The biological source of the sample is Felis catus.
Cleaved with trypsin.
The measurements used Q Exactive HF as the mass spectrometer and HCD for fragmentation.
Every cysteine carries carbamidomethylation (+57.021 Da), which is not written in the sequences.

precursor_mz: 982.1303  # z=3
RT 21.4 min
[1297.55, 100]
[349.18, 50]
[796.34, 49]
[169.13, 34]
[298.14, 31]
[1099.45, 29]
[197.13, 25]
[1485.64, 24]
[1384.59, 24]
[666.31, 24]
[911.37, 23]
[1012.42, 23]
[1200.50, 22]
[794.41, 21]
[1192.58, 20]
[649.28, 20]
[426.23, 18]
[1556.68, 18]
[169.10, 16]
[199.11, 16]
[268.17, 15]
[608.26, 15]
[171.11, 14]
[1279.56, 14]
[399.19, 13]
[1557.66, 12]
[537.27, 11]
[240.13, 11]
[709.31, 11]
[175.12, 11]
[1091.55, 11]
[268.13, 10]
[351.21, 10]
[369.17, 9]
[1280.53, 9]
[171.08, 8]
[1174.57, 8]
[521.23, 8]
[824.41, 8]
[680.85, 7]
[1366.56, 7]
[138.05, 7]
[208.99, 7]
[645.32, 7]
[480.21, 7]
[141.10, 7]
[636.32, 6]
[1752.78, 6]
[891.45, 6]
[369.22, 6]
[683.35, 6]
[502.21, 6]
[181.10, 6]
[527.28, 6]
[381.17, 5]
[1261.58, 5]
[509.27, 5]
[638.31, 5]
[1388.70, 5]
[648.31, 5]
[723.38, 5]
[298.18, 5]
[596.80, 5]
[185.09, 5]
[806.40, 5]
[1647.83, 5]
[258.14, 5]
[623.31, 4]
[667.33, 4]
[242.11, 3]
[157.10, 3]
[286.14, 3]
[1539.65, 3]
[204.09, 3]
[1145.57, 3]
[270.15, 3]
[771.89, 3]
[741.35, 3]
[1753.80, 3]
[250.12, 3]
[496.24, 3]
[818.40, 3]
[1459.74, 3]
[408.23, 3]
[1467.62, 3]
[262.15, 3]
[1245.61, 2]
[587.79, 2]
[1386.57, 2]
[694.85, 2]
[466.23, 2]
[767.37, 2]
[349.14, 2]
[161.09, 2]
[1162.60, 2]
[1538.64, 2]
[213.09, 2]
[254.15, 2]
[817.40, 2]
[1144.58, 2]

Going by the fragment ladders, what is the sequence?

The precursor has m/z 982.1303 and charge 3+, which gives a neutral mass of 2943.369 Da.

y ions: C-terminus first, starting mass water plus a proton (19.018):
y1 175.12: +156.10 = R
y2 262.15: +87.03 = S
y3 349.18: +87.03 = S
y5 521.23: +172.05 = possibly D + G
y6 608.26: +87.03 = S
y7 709.31: +101.05 = T
y8 796.34: +87.03 = S
y9 911.37: +115.03 = D
y10 1012.42: +101.05 = T
y11 1099.45: +87.03 = S
y12 1200.50: +101.05 = T
y13 1297.55: +97.05 = P
y14 1384.59: +87.04 = S
y15 1485.64: +101.05 = T
y16 1556.68: +71.04 = A
From the last y ion up to MH+: 1387.70 = an unresolved gap

b ions, from the N-terminus, starting at a proton (1.007):
b? 466.23: +465.22 = an unresolved gap
b? 537.27: +71.04 = A
b? 666.31: +129.04 = E
b? 794.41: +128.10 = K
b? 891.45: +97.04 = P
b? 1091.55: +200.10 = possibly L/I + S, or T + V
b? 1192.58: +101.03 = T
b? 1388.70: +196.12 = possibly P + V
b? 1459.74: +71.04 = A
b? 1647.83: +188.09 = possibly S + T

Putting the steps together: (465.22 Da)AEKP(200.10 Da)T(196.12 Da)ATSPTSTDSTS(172.05 Da)SSR. This is not a full sequence.

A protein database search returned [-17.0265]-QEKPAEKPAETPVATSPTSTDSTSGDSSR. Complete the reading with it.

[-17.0265]-QEKP weighs 465.222, for the gap of 465.22.
AE weighs 200.080, for the gap of 200.10.
PV weighs 196.121, for the gap of 196.12.
GD weighs 172.048, for the gap of 172.05.
Whole peptide: calculated 2943.358 Da, measured 2943.369.

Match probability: 99%
Ion assignments: 175.12 y1 +R; 262.15 y2 +S; 349.18 y3 +S; 521.23 y5 +GD; 608.26 y6 +S; 709.31 y7 +T; 796.34 y8 +S; 911.37 y9 +D; 1012.42 y10 +T; 1099.45 y11 +S; 1200.50 y12 +T; 1297.55 y13 +P; 649.28 y13^2; 1384.59 y14 +S; 1485.64 y15 +T; 1556.68 y16 +A; 1752.78 y18 +PV; 185.09 b3^2 +[-17.0265]-QEK; 466.23 b4 +P; 537.27 b5 +A; 666.31 b6 +E; 794.41 b7 +K; 891.45 b8 +P; 1091.55 b10 +AE; 1192.58 b11 +T; 596.80 b11^2; 645.32 b12^2 +P; 1388.70 b13 +V; 694.85 b13^2; 1459.74 b14 +A; 1647.83 b16 +TS; 824.41 b16^2; 1279.56 y13-18; 1280.53 y13-17; 1366.56 y14-18; 1467.62 y15-18; 1539.65 y16-17; 648.31 b6-18; 1174.57 b11-18; 587.79 b11-18^2; 636.32 b12-18^2; 771.89 b15-18^2; 213.09 a2; 509.27 a5; 638.31 a6; 141.10 int PA-28; 169.10 int PA; 169.13 int PV-28; 171.11 int VA; 181.10 int TP-18; 197.13 int PV; 199.11 int TP; 240.13 int EK-18; 258.14 int EK; 268.13 int TSP-18; 268.17 int PVA; 286.14 int TSP; 298.14 int PAE; 298.18 int TPV; 369.22 int TPVA; 399.19 int PAET; 426.23 int EKPA; 496.24 int PAETP